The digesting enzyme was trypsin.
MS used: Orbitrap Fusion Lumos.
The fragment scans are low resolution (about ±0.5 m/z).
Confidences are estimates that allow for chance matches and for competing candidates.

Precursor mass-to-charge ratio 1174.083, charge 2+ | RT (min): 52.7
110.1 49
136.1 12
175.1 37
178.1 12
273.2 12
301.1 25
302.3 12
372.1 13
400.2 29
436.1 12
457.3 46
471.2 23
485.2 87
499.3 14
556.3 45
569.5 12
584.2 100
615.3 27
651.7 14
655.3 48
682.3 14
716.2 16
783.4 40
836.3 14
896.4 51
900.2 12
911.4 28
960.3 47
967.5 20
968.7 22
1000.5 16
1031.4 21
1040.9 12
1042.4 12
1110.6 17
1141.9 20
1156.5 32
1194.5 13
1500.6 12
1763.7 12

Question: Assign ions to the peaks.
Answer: 175.1 (y1 +R), 615.3 (y6), 716.2 (y7 +T), 960.3 (y9 +PM(ox)), 1031.4 (y10 +A), 1194.5 (y11 +Y), 1763.7 (y17), 1000.5 (y19^2 +HV), 485.2 (b4), 584.2 (b5 +V), 655.3 (b6 +A), 783.4 (b7 +Q), 911.4 (b9 +GA), 457.3 (a4), 556.3 (a5), 110.1 (H immonium), 136.1 (Y immonium)

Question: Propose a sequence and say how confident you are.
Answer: LAYHVAQGANQYAPM(ox)TGAQALR [99%]